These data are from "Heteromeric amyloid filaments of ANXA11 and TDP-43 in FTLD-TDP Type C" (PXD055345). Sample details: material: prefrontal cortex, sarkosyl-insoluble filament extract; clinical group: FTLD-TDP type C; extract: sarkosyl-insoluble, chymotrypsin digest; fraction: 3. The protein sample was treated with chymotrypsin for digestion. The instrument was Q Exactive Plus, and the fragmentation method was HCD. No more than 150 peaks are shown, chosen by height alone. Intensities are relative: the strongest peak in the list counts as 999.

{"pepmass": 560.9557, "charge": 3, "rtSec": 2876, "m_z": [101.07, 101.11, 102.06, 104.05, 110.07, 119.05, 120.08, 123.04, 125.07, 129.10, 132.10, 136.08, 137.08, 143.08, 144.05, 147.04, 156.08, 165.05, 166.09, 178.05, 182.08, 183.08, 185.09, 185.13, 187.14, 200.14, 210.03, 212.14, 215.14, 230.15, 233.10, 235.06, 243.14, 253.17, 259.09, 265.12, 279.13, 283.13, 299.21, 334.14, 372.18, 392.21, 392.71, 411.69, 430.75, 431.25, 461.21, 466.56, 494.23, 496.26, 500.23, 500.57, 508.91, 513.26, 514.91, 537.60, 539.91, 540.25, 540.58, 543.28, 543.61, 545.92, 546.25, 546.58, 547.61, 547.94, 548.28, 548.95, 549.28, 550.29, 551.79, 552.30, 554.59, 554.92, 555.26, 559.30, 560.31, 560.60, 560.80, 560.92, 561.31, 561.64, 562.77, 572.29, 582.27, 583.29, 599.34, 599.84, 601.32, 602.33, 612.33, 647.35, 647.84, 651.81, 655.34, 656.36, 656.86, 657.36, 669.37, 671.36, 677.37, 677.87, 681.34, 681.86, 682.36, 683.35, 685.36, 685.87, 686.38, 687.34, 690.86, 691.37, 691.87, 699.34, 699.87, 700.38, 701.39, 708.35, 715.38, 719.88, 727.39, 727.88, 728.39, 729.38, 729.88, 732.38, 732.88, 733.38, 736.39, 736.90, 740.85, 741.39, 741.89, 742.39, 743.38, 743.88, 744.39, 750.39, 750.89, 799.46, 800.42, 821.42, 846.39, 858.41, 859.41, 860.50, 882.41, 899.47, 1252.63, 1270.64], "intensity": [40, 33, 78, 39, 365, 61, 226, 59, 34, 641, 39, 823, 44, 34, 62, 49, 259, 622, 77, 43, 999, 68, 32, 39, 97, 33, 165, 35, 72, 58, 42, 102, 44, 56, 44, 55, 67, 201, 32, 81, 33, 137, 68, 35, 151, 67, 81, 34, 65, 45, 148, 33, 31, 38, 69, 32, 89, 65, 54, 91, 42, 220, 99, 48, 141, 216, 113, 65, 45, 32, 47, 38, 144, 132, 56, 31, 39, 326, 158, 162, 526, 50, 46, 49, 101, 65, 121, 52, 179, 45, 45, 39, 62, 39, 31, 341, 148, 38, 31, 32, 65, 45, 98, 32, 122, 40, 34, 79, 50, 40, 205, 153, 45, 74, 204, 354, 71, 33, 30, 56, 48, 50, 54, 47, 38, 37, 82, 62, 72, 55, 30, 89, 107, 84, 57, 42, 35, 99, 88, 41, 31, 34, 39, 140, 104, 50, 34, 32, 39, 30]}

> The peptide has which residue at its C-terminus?
Tyrosine, symbol Y.

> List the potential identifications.
KTIEEVVGRANNSTY
Confidence in the match: almost certain

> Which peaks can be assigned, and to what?
| m/z | ion |
|---|---|
| 182.08 | y1 |
| 136.08 | imm Y |
| 700.38 | b6 |
| 656.36 | b12++ |
| 690.86 | b13-H2O++ |
| 699.87 | b13++ |
| 283.13 | y2 |
| 601.32 | b5 |
| 691.37 | b13-H2O++ M+1 |
| 656.86 | b12++ M+1 |
| 599.34 | b11++ |
| 741.89 | b14-NH3++ |
| 750.39 | b14++ |
| 741.39 | b14-H2O++ |
| 750.89 | b14++ M+1 |
| 742.39 | b14-NH3++ M+1 |
| 102.06 | imm E |
| 701.39 | b6 M+1 |
| 183.08 | y1 M+1 |
| 647.84 | b12-NH3++ |
| 230.15 | b2 |
| 265.12 | y2-H2O |
| 599.84 | b11++ M+1 |
| 691.87 | b13-H2O++ M+2 |
| 602.33 | b5 M+1 |
| 137.08 | imm Y M+1 |
| 799.46 | b7 |
| 683.35 | b6-NH3 |
| 647.35 | b12-H2O++ |
| 657.36 | b12++ M+2 |
| 212.14 | b2-H2O |
| 882.41 | y8 |
| 101.11 | a1 |